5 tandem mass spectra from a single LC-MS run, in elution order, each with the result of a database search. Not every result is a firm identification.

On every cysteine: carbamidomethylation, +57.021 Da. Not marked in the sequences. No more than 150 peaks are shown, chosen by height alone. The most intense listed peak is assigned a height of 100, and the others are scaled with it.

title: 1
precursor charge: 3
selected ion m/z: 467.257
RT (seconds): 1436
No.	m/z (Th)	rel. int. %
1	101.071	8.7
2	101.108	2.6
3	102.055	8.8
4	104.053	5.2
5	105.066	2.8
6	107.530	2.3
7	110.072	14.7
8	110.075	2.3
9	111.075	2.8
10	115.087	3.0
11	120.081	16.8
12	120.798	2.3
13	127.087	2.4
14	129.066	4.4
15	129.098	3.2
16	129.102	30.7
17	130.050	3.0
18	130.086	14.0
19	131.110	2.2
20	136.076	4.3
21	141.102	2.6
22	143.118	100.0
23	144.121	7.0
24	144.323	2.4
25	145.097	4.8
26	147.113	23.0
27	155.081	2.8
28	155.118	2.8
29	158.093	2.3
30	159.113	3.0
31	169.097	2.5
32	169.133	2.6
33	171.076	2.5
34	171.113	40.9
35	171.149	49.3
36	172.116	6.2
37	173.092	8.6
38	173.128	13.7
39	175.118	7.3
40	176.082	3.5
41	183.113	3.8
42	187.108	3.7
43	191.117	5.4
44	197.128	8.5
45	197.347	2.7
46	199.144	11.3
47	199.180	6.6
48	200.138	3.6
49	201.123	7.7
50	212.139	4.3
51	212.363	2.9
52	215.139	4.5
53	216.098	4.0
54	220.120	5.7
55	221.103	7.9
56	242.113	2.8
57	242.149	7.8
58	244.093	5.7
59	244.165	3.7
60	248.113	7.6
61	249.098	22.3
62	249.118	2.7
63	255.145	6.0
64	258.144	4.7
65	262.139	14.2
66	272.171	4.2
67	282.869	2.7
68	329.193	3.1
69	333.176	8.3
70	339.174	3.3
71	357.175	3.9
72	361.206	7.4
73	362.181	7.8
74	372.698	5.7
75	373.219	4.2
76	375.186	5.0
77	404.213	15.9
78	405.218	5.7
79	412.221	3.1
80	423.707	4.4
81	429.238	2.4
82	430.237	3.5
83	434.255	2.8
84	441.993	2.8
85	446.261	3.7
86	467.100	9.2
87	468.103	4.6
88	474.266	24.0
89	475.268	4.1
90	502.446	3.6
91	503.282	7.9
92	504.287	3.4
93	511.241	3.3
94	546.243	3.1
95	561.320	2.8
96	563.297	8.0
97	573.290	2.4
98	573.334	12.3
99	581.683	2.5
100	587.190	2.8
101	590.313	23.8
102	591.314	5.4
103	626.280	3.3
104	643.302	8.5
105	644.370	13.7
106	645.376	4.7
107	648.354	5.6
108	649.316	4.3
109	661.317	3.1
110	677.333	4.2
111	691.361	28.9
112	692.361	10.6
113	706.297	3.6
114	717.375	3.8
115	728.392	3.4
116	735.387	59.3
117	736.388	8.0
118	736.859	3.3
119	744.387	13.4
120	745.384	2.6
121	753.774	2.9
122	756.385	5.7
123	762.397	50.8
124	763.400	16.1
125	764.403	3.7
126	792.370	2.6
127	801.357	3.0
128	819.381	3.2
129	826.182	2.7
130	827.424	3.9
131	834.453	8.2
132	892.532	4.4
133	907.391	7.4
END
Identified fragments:
y1	175.118
y2	272.171
y3	373.219
y4	474.266
y5	573.334
y6	644.370
b2	200.138
b6	643.302
b7	756.385
b8	827.424
y1-NH3	158.093
y2-NH3	255.145
b2-NH3	183.113
b4-H2O++	220.120
b6-NH3	626.280
a1	101.108
a7	728.392
Q immonium	101.071
E immonium	102.055
y4 iso1	475.268
y6 iso1	645.376
Suggested sequence: KAEQEGIAVTTPR (90%)
Likely interfering peptide: VVSSSIVDK, 2+, precursor 467.27. Ions: y1 147.113, b2 199.144, y2 262.139, y3 361.206, y5 561.320, y6 648.354, y7 735.387, y8 834.453

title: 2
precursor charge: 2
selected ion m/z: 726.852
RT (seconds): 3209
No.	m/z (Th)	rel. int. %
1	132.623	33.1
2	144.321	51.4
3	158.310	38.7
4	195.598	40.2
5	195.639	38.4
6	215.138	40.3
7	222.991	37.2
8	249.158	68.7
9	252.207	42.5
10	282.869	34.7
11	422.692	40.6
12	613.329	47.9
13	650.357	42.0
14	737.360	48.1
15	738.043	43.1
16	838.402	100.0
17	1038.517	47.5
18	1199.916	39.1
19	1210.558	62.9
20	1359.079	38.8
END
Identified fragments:
y6	737.360
y7	838.402
y9	1038.517
y11	1210.558
a2	215.138
Suggested sequence: LEGDSLTAEYQAR (90%)

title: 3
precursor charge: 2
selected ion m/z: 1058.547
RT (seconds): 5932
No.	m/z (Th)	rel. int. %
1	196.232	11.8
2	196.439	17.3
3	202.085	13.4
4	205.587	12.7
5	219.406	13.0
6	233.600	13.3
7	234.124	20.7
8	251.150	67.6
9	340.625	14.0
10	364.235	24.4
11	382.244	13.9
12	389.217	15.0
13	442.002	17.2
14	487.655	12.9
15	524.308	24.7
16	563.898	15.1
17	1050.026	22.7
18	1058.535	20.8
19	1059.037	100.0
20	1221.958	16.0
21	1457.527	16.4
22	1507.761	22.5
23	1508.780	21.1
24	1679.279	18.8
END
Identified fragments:
y14	1507.761
b2	251.150
b3	364.235
parent-NH3++	1050.026
Suggested sequence: LHLGSTPNSLTESDFVTLGK (60%); none of these (40%)

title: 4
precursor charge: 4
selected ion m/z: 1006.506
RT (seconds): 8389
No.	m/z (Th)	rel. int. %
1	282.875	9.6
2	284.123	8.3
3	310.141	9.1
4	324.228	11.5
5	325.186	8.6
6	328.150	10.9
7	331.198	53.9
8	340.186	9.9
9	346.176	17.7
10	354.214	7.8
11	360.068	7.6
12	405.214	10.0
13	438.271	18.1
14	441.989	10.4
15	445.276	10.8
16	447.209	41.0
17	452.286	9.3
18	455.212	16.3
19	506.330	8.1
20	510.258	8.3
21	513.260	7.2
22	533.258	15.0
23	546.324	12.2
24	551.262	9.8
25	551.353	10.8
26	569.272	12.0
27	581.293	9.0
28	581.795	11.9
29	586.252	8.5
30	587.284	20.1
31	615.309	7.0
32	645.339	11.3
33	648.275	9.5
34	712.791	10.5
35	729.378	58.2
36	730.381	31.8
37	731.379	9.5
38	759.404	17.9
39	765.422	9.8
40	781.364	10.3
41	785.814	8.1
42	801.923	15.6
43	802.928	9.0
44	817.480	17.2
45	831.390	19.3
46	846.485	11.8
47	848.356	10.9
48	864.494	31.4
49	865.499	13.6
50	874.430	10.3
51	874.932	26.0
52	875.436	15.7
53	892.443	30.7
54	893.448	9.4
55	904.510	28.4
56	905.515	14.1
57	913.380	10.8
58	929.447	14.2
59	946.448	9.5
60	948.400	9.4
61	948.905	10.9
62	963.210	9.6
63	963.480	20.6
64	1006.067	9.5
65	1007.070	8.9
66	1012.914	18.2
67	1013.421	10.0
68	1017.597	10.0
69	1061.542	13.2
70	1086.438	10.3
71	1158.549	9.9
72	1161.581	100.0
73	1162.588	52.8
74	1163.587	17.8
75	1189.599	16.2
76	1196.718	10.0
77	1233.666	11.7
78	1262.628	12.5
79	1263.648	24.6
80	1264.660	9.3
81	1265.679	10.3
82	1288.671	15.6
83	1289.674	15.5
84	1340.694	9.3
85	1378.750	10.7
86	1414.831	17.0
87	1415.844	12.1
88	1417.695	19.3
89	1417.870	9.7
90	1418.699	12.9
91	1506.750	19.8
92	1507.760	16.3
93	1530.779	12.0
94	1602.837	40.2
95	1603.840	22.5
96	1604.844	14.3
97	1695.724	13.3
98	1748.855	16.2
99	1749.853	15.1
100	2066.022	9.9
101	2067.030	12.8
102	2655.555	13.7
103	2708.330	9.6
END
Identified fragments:
y3	331.198
y5	533.258
y7	729.378
y8	892.443
y9	963.480
y11	1161.581
y11++	581.293
y12	1262.628
y14	1506.750
y17++	874.430
b9	1061.542
b10	1189.599
b11	1288.671
b18	2066.022
y9-NH3	946.448
internal PFT	346.176
internal PGSPFT	587.284
internal PYQVEL	730.381
y11++ iso1	581.795
internal PYQVEL iso1	731.379
y8 iso1	893.448
y11 iso1	1162.588
y11 iso2	1163.587
b11 iso1	1289.674
y14 iso1	1507.760
b18 iso1	2067.030
Suggested sequence: FIPRETGPYQVELTYDGVPIPGSPFTPTAYPVSDPSK (90%)
Likely interfering peptide: INPLLPQKPVAGSVPEIDMLSGTITGQLK, 3+, precursor 1006.23. Ions: b3 325.186, b4 438.271, y4 445.276, y5 546.324, b5 551.353, y8 817.480, y9 904.510, y10 1017.597, y15 1602.837

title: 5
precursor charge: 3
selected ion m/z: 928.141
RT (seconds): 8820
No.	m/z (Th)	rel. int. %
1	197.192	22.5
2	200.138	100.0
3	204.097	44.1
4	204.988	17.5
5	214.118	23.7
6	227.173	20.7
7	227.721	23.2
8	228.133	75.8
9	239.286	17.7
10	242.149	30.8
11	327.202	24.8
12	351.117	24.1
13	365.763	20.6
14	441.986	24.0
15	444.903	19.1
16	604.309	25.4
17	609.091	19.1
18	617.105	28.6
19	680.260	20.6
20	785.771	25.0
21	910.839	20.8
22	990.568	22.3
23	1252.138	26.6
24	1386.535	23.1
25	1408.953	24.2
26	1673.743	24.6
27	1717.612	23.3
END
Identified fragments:
y2	204.097
b2	228.133
b3	327.202
b5	604.309
a2	200.138
Suggested sequence: NIVNYQGEMLLQGVHDDVEVVLLQG (60%); none of these (40%)

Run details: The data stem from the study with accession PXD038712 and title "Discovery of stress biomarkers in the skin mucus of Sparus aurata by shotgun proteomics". The material is from Sparus aurata. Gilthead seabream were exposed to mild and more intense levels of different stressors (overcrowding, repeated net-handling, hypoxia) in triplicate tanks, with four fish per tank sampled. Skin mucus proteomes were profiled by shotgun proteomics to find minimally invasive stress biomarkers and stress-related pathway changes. The sample: material: skin mucus; treatment: hypoxia. For digestion, trypsin was used. Analysis was carried out on Q Exactive.